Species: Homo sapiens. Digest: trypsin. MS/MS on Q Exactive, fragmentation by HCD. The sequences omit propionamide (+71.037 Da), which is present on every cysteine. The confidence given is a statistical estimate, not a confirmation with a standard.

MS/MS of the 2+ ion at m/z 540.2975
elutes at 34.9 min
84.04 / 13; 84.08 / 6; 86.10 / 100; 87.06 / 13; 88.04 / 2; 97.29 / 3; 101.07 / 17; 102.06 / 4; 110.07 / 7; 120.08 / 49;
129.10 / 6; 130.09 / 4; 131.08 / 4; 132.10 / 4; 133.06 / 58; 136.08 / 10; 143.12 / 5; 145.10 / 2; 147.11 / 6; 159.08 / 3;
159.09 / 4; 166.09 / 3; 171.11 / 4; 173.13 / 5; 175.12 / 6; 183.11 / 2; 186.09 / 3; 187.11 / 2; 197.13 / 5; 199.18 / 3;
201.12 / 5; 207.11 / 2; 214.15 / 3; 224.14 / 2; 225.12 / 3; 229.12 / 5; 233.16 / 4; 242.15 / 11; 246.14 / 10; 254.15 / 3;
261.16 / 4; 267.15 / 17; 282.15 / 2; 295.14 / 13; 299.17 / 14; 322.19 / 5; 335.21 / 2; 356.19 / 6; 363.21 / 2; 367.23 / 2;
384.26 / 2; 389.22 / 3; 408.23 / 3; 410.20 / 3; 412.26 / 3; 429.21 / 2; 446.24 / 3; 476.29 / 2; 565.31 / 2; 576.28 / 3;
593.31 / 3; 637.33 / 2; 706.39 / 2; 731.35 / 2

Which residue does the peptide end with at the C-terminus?
Asparagine (N)

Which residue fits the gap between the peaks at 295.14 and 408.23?
The residue matching the gap of 113.09 is leucine or isoleucine (L/I), residue mass 113.08.

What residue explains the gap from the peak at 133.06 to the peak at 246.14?
gap=113.08; residue=leucine or isoleucine (L/I); residue mass=113.08

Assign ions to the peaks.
[(133.06, "y1+"), (246.14, "y2+"), (295.14, "b2+"), (408.23, "b3+"), (593.31, "b5+"), (706.39, "b6+"), (229.12, "y2-NH3+"), (356.19, "y3-H2O+"), (576.28, "b5-NH3+"), (267.15, "a2+"), (565.31, "a5+"), (143.12, "internal-GI-CO"), (171.11, "internal-GI"), (186.09, "internal-QG"), (214.15, "internal-LQ-CO"), (233.16, "internal-FL-CO"), (242.15, "internal-LQ"), (261.16, "internal-FL"), (299.17, "internal-LQG"), (389.22, "internal-FLQ"), (412.26, "internal-LQGI"), (446.24, "internal-FLQG"), (84.04, "immonium Q-NH3"), (86.10, "immonium L/I"), (87.06, "immonium N"), (101.07, "immonium Q"), (120.08, "immonium F")]

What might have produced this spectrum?
FFLQGIQLN [confident]

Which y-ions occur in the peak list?
y1 and y2.

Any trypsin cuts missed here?
None were missed.